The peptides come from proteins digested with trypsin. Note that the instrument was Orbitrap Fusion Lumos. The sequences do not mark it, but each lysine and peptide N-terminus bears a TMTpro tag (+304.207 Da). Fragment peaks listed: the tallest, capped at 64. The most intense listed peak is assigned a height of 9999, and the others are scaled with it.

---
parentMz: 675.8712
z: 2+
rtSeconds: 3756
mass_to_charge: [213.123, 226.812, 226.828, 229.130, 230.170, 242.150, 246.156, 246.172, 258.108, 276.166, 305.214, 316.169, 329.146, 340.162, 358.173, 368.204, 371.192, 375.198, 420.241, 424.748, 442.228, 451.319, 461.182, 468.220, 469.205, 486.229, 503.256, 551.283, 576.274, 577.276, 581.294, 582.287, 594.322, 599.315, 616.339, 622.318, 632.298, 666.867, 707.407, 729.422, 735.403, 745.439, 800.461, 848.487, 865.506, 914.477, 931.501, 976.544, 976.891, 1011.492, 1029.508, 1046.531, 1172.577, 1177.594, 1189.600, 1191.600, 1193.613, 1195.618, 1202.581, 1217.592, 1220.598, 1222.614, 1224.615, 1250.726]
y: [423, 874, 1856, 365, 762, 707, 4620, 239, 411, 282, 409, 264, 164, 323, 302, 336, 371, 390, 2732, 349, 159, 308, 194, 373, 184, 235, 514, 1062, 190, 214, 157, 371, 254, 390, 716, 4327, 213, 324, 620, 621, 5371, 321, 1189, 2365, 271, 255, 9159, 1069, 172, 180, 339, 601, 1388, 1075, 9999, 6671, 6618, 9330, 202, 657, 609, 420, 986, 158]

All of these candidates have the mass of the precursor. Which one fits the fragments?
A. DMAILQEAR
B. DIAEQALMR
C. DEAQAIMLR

Option A. Looking at matched b and y ions, we get 13 for A, 2 for B and 2 for C.

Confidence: almost certain, 99%
Ions assigned: 246.16 = y2 | 375.20 = y3 | 503.26 = y4 | 616.34 = y5 | 729.42 = y6 | 800.46 = y7 | 931.50 = y8 | 420.24 = b1 | 551.28 = b2 | 622.32 = b3 | 735.40 = b4 | 848.49 = b5 | 976.54 = b6 | 229.13 = y2-NH3 | 358.17 = y3-NH3 | 486.23 = y4-NH3 | 599.32 = y5-NH3 | 914.48 = y8-NH3 | 594.32 = a3 | 707.41 = a4 | 666.87 = parent-H2O++ | 242.15 = internal LQ | 258.11 = internal QE | 316.17 = internal MAI | 329.15 = internal QEA | 371.19 = internal LQE | 442.23 = internal LQEA | 305.21 = tag ion